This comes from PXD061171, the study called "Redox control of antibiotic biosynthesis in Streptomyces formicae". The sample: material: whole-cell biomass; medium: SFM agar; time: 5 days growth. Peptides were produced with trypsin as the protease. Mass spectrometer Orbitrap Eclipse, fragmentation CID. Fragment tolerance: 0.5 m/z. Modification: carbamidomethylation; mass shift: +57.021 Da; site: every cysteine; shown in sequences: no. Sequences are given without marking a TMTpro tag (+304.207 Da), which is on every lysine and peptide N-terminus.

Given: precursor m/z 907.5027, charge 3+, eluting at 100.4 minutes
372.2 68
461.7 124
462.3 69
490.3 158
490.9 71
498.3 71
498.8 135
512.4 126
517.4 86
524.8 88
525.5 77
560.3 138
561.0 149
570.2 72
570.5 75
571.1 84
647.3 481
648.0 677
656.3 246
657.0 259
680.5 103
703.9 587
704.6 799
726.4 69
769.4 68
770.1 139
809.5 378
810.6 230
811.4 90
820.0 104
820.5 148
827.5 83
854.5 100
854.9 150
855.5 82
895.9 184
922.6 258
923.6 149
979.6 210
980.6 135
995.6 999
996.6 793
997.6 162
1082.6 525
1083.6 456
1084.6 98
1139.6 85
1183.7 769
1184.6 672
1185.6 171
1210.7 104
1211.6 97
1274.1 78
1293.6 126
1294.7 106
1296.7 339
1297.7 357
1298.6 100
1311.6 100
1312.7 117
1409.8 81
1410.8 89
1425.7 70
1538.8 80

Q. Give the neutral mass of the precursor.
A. Result 2719.486 Da; calc: (m/z − 1.00728) × 3.

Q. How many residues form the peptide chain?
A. It has 22 residues.

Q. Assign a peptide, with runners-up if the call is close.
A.
1) VLYELGCATLLTSPATTISHLR: 0.99

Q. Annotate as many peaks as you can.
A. 995.6 (y9), 996.6 (y9 M+1), 1183.7 (y11), 1184.6 (y11 M+1), 1082.6 (y10), 1083.6 (y10 M+1), 809.5 (b4), 1296.7 (y12), 922.6 (b5), 656.3 (b9++), 810.6 (b4 M+1), 979.6 (b6), 490.3 (b6++), 923.6 (b5 M+1), 980.6 (b6 M+1), 512.4 (y4), 1293.6 (b9-H2O), 1294.7 (b9-H2O M+1), 820.0 (b12++), 1210.7 (b8), 680.5 (b3), 854.5 (b13-H2O++), 1311.6 (b9), 1211.6 (b8 M+1), 517.4 (b2), 1139.6 (b7), 827.5 (y7), 1409.8 (y13), 1274.1 (b21++), 570.5 (b7++), 498.3 (y9++), 726.4 (y6), 769.4 (b11++)

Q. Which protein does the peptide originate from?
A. Cys-tRNA(Pro) deacylase YbaK (KY5_7030, A0A291QKF2), residues 443 to 464.

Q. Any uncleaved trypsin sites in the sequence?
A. Zero missed sites.